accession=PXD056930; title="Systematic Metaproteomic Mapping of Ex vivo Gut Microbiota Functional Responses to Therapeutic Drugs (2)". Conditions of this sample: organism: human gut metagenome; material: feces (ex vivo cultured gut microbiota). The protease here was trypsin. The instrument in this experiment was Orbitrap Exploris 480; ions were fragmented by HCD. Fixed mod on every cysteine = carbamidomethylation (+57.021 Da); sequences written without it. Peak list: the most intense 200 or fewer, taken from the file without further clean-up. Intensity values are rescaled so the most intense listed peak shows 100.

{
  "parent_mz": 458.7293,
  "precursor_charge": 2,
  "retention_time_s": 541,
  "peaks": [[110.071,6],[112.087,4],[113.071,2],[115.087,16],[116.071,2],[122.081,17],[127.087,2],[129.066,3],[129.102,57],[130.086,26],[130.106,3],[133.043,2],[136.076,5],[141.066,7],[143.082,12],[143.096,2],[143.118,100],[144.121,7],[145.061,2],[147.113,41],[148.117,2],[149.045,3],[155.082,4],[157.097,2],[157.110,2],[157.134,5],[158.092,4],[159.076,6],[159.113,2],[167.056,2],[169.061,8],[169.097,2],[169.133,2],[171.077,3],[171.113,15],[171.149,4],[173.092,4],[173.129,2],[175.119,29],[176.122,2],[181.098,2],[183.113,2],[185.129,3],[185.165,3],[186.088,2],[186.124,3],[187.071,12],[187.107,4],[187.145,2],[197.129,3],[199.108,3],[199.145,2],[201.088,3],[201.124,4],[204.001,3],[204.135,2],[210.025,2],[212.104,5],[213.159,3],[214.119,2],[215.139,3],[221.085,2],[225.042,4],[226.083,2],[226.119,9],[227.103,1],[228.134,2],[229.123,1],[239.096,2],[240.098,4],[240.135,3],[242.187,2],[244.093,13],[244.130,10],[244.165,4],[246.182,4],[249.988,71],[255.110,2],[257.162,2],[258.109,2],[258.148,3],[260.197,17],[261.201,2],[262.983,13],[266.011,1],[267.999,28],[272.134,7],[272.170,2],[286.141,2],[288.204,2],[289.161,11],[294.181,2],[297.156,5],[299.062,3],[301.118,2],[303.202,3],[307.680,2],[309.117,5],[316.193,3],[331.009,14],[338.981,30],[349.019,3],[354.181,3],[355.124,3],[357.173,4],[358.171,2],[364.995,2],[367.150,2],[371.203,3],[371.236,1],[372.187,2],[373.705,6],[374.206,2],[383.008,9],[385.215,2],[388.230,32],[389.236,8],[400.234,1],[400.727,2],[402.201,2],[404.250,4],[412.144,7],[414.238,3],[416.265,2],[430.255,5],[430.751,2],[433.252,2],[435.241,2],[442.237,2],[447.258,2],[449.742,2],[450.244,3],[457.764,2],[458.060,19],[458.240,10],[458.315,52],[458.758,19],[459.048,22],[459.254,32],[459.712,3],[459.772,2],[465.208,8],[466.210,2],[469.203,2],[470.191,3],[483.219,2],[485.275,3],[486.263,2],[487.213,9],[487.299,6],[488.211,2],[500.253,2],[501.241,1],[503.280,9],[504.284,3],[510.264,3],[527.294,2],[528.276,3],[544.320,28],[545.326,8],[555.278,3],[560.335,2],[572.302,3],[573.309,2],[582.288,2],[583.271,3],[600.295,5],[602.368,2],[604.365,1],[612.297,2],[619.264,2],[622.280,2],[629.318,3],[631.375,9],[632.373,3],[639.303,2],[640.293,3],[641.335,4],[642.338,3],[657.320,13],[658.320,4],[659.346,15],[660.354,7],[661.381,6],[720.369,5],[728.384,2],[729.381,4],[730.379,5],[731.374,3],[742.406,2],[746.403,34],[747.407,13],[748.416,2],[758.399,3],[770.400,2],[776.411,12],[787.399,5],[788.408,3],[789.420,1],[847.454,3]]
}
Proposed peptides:
1. EGADGVVNR [0.99]
Modified residues: none; Chemical formula: C36H61N13O15; Calculated mass: 915.4410 Da; Explained intensity: 17%; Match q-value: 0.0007; Order not fixed by the main ion series: none
Labelled peaks: 175.119 (y1) | 289.161 (y2) | 388.230 (y3) | 487.299 (y4) | 544.320 (y5) | 659.346 (y6) | 730.379 (y7) | 787.399 (y8) | 187.071 (b2) | 258.109 (b3) | 157.110 (y1-H2O) | 158.092 (y1-NH3) | 272.134 (y2-NH3) | 371.203 (y3-NH3) | 527.294 (y5-NH3) | 641.335 (y6-H2O) | 169.061 (b2-H2O) | 240.098 (b3-H2O) | 355.124 (b4-H2O) | 412.144 (b5-H2O) | 159.076 (a2) | 112.087 (immonium R-NH3) | 176.122 (y1 13C) | 389.236 (y3 13C) | 545.326 (y5 13C) | 642.338 (y6-H2O 13C) | 660.354 (y6 13C) | 788.408 (y8 13C)